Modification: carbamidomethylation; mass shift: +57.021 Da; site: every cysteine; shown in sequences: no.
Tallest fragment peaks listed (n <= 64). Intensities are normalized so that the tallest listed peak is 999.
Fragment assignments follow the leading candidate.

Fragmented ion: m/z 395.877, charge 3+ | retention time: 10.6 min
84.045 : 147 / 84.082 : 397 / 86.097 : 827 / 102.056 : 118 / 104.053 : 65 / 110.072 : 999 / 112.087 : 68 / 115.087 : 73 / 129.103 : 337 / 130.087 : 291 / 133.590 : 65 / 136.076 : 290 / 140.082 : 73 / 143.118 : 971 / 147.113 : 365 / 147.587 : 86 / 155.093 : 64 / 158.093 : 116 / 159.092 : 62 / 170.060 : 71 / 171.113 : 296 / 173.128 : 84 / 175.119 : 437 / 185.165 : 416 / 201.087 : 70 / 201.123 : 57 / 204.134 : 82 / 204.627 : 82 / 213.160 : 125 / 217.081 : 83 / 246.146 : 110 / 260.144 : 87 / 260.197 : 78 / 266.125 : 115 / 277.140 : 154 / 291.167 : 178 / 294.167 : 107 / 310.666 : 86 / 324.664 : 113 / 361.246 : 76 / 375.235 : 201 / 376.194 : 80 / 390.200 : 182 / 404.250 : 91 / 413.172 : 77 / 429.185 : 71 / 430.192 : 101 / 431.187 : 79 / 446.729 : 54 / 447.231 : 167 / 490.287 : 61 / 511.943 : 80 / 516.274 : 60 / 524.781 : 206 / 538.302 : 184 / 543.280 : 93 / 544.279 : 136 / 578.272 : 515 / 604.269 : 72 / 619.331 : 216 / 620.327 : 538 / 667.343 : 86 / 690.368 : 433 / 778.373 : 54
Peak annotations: 84.045: E-H2O immonium; 86.097: L/I immonium; 102.056: E immonium; 110.072: H immonium; 112.087: R-NH3 immonium; 136.076: Y immonium; 147.587: b2(2+); 158.093: y1-NH3; 175.119: y1; 260.144: b4(2+); 277.140: b2-NH3; 294.167: b2; 324.664: b5(2+); 375.235: y3; 390.200: parent-NH3(3+); 446.729: y7(2+); 516.274: y8-NH3(2+); 524.781: y8(2+); 538.302: y4; 667.343: y5; 778.373: y6-NH3
Matches:
#1 HRPQEYSIR (firm)
Cleavages seen: 6 of 8
Neutral mass: 1184.609 Da
Residues whose order the peaks leave open: P3-Q4, S7-I8

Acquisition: Digestion: trypsin. Fragmented using HCD.